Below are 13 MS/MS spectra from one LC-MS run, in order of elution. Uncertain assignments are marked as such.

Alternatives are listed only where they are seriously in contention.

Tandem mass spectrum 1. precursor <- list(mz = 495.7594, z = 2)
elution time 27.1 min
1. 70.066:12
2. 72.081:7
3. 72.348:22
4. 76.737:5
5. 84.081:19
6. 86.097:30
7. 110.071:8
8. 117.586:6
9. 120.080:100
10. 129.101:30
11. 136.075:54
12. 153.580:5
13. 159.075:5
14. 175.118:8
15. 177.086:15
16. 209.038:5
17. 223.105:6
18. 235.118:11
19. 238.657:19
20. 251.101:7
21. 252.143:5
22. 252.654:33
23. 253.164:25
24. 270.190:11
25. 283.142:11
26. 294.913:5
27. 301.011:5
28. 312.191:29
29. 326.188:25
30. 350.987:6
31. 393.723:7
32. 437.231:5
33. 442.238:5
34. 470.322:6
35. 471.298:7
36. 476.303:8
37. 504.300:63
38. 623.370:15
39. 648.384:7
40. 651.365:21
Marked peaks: y2 +SA (177.086), b2 +LR (270.190), b4 +PH (504.300), b4(2+) (252.654), b5 +F (651.365), b5(2+) (326.188), y2-18 (159.075), b2-17 (253.164), a4 (476.303), a5 (623.370), internal YS-28 (223.105), internal PH (235.118), internal YS (251.101), imm. P (70.066), imm. L/I (86.097), imm. H (110.071), imm. F (120.080), imm. Y (136.075)
Rank 1: LRPHFYSA (confidence 90%)
Error: -4.1 ppm
Intensity explained: 67%

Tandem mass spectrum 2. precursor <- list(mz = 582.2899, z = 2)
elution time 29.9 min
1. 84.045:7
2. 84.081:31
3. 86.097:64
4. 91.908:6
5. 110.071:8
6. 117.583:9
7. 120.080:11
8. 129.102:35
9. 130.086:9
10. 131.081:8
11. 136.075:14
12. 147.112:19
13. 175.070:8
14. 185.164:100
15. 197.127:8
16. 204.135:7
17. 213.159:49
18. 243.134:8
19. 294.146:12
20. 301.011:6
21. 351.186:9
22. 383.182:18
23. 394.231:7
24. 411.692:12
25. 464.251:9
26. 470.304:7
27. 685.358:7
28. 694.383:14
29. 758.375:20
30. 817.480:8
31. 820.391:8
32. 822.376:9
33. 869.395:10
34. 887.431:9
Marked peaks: y1 +K (147.112), y2 +M[Oxidation] (294.146), y4 +GL (464.251), y7(2+) +PGM[Oxidation] (383.182), y8 +G (822.376), y8(2+) (411.692), b2 +VL (213.159), y1-18 (129.102), y1-17 (130.086), y7-64(2+) (351.186), a2 (185.164), internal LE (243.134), imm. E-18 (84.045), imm. K-17 (84.081), imm. L/I (86.097)
Rank 1: VLEGPGM[Oxidation]GLM[Oxidation]K (confidence 99%)
Error: -6.3 ppm
Intensity explained: 69%

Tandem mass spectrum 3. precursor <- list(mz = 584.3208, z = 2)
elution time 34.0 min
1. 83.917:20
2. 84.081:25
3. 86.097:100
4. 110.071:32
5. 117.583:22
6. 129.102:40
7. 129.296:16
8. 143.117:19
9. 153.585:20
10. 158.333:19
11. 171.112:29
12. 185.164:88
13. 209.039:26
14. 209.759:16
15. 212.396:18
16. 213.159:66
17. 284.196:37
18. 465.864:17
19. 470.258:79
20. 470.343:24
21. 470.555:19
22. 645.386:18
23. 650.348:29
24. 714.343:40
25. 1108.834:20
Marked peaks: y4 (470.258), y6 +PM[Oxidation] (714.343), b2 +VI (213.159), b3 +A (284.196), y1-18 (129.102), y6-64 (650.348), a2 (185.164), internal AV-28 (143.117), internal AV (171.112), imm. K-17 (84.081), imm. L/I (86.097)
Rank 1: VIAVAPM[Oxidation]PPEK (confidence 90%)
Error: -8.5 ppm
Intensity explained: 66%

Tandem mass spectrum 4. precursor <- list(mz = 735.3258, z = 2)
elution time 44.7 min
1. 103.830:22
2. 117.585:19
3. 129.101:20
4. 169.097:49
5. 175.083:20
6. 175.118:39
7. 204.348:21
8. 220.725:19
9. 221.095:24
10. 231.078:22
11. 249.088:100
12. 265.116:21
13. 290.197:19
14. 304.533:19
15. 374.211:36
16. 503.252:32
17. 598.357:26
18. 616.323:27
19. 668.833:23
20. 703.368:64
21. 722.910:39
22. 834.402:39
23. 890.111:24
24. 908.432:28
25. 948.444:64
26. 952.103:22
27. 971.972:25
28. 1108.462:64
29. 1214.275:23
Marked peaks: y1 +R (175.118), y4 +AGA (374.211), y5 +E (503.252), y7 +SI (703.368), y8 +M (834.402), y9 +N (948.444), y10 +C[Carbamidomethyl] (1108.462), b2 +M[Oxidation]T (249.088), b2-18 (231.078), a2 (221.095)
Rank 1: M[Oxidation]TLC[Carbamidomethyl]NMSIEAGAR (confidence 99%)
Error: -6.9 ppm
Intensity explained: 51%

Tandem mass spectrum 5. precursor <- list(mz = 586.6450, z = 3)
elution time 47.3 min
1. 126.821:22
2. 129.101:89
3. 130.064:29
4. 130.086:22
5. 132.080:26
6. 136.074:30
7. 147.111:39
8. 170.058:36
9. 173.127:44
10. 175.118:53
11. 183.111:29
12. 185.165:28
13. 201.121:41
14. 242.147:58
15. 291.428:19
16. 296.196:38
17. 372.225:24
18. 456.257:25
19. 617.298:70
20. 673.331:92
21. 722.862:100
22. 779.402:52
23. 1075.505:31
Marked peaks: y1 +R (175.118), y6 (617.298), y10 (1075.505), y13(2+) +GGR (673.331), y14(2+) +V (722.862), y15(2+) +I (779.402), b2 +VT (201.121), b2-18 (183.111), b3-18 (296.196), a2 (173.127)
Rank 1: VTIVGGRPVFDANGAER (confidence 90%)
Error: -5.0 ppm
Intensity explained: 55%

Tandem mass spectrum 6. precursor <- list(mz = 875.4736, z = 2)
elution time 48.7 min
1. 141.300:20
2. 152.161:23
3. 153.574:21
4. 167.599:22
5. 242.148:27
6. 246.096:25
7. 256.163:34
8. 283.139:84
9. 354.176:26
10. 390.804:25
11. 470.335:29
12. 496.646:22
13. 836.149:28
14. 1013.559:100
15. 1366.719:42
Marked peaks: y11 (1013.559), y15 (1366.719), b3 +AAL (256.163), internal QPG (283.139), internal PGQA (354.176)
Rank 1: AALQPGQAPPGATVSLSGK (confidence 60%)

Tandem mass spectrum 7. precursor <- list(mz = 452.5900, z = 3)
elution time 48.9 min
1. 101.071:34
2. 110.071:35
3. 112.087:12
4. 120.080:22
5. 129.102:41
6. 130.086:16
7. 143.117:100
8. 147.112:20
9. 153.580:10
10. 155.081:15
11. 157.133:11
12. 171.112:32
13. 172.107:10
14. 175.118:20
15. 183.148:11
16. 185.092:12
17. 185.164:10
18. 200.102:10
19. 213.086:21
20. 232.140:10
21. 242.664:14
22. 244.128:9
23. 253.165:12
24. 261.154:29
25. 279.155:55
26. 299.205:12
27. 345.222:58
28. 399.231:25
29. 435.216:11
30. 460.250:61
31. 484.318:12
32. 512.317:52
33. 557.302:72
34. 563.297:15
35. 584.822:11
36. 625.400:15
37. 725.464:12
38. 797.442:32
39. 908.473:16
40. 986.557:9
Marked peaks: y1 +K (147.112), y2 +N (261.154), y8 (986.557), b2 +AV (171.112), y1-18 (129.102), y1-17 (130.086), y2-17 (244.128), y10-17(2+) (584.822), a2 (143.117), imm. Q (101.071), imm. R-17 (112.087)
Rank 1: AVQALIDRLDNK (confidence 90%)
Error: -6.4 ppm
Intensity explained: 32%

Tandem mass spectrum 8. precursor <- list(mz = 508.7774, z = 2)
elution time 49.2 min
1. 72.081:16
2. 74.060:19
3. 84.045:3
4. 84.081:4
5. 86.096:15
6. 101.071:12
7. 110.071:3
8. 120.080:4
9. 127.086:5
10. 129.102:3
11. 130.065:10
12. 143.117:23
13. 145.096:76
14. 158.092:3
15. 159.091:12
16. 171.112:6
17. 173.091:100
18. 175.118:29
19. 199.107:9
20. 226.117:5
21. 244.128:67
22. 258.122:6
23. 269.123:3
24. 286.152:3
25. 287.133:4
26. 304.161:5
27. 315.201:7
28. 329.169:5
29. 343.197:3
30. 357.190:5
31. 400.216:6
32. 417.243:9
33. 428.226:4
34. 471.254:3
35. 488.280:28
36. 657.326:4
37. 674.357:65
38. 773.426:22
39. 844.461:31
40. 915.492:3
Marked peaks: y1 +R (175.118), y2 +E (304.161), y3 +L (417.243), y4 +A (488.280), y5 +W (674.357), y6 +V (773.426), y7 +A (844.461), y8 +A (915.492), b2 +TA (173.091), b3 +A (244.128), b4 +V (343.197), y1-17 (158.092), y2-18 (286.152), y2-17 (287.133), y3-17 (400.216), y4-17 (471.254), y5-17 (657.326), y5-17(2+) (329.169), b3-18 (226.117), a1 (74.060), a2 (145.096), a4 (315.201), internal AV-28 (143.117), internal AV (171.112), internal WA (258.122), internal AVW (357.190), internal AAVW (428.226), imm. V (72.081), imm. E-18 (84.045), imm. L/I (86.096), imm. W (159.091)
Rank 1: TAAVWALER (confidence 99%)
Error: -4.7 ppm
Intensity explained: 92%

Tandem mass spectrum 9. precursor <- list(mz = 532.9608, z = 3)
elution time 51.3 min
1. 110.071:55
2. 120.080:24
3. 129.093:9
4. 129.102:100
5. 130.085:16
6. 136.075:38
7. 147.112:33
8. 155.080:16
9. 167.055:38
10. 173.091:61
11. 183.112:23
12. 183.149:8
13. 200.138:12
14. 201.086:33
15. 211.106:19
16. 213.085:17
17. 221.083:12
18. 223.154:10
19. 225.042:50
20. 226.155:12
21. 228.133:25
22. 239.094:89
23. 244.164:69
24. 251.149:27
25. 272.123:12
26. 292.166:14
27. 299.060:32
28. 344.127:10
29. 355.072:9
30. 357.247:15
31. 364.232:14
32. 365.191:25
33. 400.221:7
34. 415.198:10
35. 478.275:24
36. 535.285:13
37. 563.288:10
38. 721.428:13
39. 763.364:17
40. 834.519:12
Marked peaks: y1 +K (147.112), y2 +P (244.164), y3 +L (357.247), y6 +NLH (721.428), y7 +L (834.519), b2 +AE (201.086), b7 (763.364), y1-18 (129.102), y1-17 (130.085), y2-18 (226.155), a2 (173.091), internal DGV (272.123), internal LHL (364.232), internal NLH (365.191), internal LNLH (478.275), imm. H (110.071), imm. Y (136.075)
Rank 1: AEYKDGVLNLHLPK (confidence 90%)
Error: -4.1 ppm
Intensity explained: 53%

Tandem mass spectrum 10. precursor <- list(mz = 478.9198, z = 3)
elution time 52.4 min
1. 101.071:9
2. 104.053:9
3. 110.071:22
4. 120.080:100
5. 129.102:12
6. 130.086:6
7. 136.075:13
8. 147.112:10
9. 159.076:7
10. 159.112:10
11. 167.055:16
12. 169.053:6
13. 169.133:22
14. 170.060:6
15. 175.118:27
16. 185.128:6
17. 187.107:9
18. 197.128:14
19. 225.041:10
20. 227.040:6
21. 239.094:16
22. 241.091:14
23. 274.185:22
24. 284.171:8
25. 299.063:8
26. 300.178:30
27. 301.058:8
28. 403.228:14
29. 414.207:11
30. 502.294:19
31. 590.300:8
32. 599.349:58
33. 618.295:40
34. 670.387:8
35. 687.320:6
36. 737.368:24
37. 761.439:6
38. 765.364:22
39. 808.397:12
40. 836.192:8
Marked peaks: y1 +R (175.118), y2 +V (274.185), y3 +E (403.228), y4 +V (502.294), y5 +P (599.349), y5(2+) (300.178), y6 +A (670.387), b4 (414.207), b6 +FG (618.295), b7 +F (765.364), a6 (590.300), a7 (737.368), internal PV-28 (169.133), internal PV (197.128), imm. F (120.080)
Rank 1: RAGEFGFAPVEVR (confidence 99%)
Error: -2.8 ppm
Intensity explained: 63%

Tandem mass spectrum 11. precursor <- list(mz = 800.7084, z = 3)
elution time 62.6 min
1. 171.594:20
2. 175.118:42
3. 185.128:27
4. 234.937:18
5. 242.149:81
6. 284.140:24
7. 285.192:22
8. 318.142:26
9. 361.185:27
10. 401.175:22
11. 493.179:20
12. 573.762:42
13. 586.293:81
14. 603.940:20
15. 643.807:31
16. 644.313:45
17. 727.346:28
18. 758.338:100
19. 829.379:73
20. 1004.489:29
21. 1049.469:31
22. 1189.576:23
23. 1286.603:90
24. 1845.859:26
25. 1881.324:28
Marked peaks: y1 +R (175.118), y6 (586.293), y8 +GD (758.338), y9 +A (829.379), y11 +GY (1049.469), y12(2+) +P (573.762), internal LA (185.128), internal LAG (242.149), internal PGY (318.142)
Rank 1: SWTIHTLAGTGEPGYAGDGGPAER (confidence 90%)
Error: -4.5 ppm
Intensity explained: 51%

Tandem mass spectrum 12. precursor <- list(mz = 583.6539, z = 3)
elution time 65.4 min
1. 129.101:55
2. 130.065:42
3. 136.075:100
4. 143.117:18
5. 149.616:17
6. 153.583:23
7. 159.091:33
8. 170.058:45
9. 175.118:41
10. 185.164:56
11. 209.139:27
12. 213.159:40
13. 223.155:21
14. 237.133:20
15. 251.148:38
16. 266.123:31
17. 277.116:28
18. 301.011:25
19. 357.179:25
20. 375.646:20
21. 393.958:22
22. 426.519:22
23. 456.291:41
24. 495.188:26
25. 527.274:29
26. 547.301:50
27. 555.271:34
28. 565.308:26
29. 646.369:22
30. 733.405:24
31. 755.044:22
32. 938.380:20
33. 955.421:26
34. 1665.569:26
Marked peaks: y5 (547.301), y6 +V (646.369), b2 +HL (251.148), b6 (565.308), b8 +PA (733.405), y1-18 (129.101), y2-17(2+) (130.065), a2 (223.155)
Rank 1: HLVAGSPAEQIVSLAEK (confidence 90%)
Error: -4.0 ppm
Intensity explained: 25%

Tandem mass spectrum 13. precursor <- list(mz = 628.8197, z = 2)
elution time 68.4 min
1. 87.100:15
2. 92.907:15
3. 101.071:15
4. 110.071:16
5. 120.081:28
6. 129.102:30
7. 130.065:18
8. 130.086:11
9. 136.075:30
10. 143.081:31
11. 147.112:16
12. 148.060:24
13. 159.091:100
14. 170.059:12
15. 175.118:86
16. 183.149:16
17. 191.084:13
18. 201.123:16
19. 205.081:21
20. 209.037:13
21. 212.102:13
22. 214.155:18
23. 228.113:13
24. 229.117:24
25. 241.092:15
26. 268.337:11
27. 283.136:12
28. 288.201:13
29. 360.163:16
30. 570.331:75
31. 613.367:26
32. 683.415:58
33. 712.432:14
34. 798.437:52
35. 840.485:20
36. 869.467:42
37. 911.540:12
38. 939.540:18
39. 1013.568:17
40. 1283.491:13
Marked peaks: y1 +R (175.118), y2 +L (288.201), y5 +PNA (570.331), y6 +L (683.415), y7 +D (798.437), internal DL-28 (201.123), internal PN (212.102), internal DL (229.117), internal PNA (283.136), imm. W (159.091)
Rank 1: GGSWADLPNALR (confidence 99%)
Error: -4.8 ppm
Intensity explained: 45%

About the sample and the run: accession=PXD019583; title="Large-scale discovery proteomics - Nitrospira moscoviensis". Origin (species): Nitrospira moscoviensis. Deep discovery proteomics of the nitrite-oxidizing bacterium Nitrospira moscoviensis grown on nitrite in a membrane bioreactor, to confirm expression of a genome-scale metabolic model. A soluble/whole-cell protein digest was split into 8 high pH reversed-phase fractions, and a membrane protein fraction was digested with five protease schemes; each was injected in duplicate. Digestion was done with trypsin. The spectra were recorded on Q Exactive.